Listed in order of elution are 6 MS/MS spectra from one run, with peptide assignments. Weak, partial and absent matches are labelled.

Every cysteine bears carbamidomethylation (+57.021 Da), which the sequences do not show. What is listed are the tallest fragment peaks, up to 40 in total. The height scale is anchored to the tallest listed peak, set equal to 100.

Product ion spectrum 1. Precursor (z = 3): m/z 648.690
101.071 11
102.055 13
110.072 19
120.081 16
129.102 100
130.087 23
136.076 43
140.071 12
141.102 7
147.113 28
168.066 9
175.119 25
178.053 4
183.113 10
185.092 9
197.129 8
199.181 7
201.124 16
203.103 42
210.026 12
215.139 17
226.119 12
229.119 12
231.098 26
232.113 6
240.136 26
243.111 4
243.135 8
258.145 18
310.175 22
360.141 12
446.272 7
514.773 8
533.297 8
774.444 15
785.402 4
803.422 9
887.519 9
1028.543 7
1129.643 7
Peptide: TEEVVEKELLLQEKEK
Chance of being right: 90%
Molecular formula: C85H146N20O31
Peaks accounted for:
147.11  y(1)
533.30  y(4)
774.44  y(6)
887.52  y(7)
1129.64  y(9)
231.10  b(2)
360.14  b(3)
129.10  y(1)-H2O
130.09  y(1)-NH3
258.15  y(2)-H2O
203.10  a(2)
101.07  imm Q
102.06  imm E

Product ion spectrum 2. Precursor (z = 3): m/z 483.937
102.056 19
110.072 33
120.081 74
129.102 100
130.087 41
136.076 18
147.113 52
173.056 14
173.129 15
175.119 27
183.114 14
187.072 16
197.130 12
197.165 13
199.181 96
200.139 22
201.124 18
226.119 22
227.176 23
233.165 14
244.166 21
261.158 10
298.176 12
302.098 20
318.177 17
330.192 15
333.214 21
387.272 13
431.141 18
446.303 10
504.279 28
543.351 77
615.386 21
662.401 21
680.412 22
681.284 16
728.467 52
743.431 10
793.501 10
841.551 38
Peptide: LLDGEEIHPLSVK
Chance of being right: 99%
Molecular formula: C65H108N16O21
Peaks accounted for:
147.11  y(1)
333.21  y(3)
446.30  y(4)
543.35  y(5)
680.41  y(6)
793.50  y(7)
227.18  b(2)
129.10  y(1)-H2O
130.09  y(1)-NH3
662.40  y(6)-H2O
199.18  a(2)
298.18  int(PLS)
302.10  int(DGE)
431.14  int(DGEE)
102.06  imm E
110.07  imm H

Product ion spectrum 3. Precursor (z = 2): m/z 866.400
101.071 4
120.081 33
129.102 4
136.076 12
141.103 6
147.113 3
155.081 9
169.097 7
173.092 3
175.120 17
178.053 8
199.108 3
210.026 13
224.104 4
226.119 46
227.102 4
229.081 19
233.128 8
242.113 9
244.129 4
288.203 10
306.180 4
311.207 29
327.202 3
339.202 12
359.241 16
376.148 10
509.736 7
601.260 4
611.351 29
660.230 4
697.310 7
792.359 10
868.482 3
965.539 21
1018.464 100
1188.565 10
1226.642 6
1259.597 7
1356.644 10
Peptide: (+42.01)-ADFPAGIPECGTDALR
Chance of being right: 99%
Molecular formula: C74H114N20O26S
Peaks accounted for:
175.12  y(1)
288.20  y(2)
359.24  y(3)
792.36  y(7)
1018.46  y(9)
509.74  y(9)++
1188.57  y(11)
1259.60  y(12)
1356.64  y(13)
229.08  b(2)
376.15  b(3)
601.26  b(6)
141.10  int(PA-CO)
169.10  int(PA)
199.11  int(PE-CO)
226.12  int(PAG)
227.10  int(PE)
339.20  int(PAGI)
660.23  int(PECGTD)
120.08  imm F

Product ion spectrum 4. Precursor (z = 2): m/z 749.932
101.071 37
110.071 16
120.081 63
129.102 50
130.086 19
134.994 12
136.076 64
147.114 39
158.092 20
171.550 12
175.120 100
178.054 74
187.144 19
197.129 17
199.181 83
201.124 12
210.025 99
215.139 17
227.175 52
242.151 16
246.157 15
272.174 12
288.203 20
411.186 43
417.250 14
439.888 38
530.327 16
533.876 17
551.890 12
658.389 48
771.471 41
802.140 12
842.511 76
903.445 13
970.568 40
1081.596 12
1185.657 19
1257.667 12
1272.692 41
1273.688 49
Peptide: ILSSQQALQLLQ(+0.98)R
Chance of being right: 98%
Molecular formula: C65H115N19O21
Peaks accounted for:
175.12  y(1)
417.25  y(3)
530.33  y(4)
658.39  y(5)
771.47  y(6)
842.51  y(7)
970.57  y(8)
1185.66  y(10)
1272.69  y(11)
227.18  b(2)
158.09  y(1)-NH3
1081.60  y(9)-NH3
199.18  a(2)
201.12  int(LS)
242.15  int(LQ)
101.07  imm Q
1273.69  y(11) M+1

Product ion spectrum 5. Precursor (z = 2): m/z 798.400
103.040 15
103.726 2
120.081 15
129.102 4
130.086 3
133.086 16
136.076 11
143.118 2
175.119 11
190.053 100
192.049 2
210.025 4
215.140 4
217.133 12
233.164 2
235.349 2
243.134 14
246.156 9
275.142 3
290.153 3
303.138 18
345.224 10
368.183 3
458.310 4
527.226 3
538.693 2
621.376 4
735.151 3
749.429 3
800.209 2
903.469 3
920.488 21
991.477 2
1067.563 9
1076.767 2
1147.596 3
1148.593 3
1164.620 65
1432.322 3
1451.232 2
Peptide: (+42.01)-M(+15.99)IEPFGNQYIVAR
Chance of being right: 99%
Molecular formula: C72H110N18O21S
Peaks accounted for:
175.12  y(1)
246.16  y(2)
345.22  y(3)
458.31  y(4)
621.38  y(5)
749.43  y(6)
920.49  y(8)
1067.56  y(9)
1164.62  y(10)
190.05  b(1)
303.14  b(2)
903.47  y(8)-NH3
1147.60  y(10)-NH3
368.18  b(3)-CH4SO
275.14  a(2)
215.14  int(IE-CO)
243.13  int(IE)
120.08  imm F
136.08  imm Y
1148.59  y(10)-NH3 M+1

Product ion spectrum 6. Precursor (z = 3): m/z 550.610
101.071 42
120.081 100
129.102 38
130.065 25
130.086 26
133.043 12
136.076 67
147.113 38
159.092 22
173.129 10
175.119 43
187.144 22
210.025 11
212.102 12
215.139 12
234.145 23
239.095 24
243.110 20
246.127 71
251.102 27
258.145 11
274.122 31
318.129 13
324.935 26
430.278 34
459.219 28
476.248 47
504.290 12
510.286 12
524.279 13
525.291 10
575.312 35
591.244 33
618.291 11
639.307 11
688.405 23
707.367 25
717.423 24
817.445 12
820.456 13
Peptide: CITDTLQELVNQSK as its M+1 isotope
Chance of being right: 80%
Competing matches: CITDTLQ(+0.98)ELVNQSK, 10%
The extra dalton could be deamidation or an isotope peak.
Peaks accounted for for the first candidate:
147.11  y(1)
234.15  y(2)
476.25  y(4)
575.31  y(5)
688.41  y(6)
817.45  y(7)
274.12  b(2)
591.24  b(5)
129.10  y(1)-H2O
130.09  y(1)-NH3
459.22  y(4)-NH3
133.04  a(1)
246.13  a(2)
318.13  int(TDT)
101.07  imm Q

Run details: The sample under study is from Homo sapiens. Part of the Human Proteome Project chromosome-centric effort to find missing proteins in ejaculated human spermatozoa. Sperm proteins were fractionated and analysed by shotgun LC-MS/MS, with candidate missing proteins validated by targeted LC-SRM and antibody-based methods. The sample: material: ejaculated spermatozoa. Proteins were cut into peptides with trypsin. MS/MS fragmentation: HCD.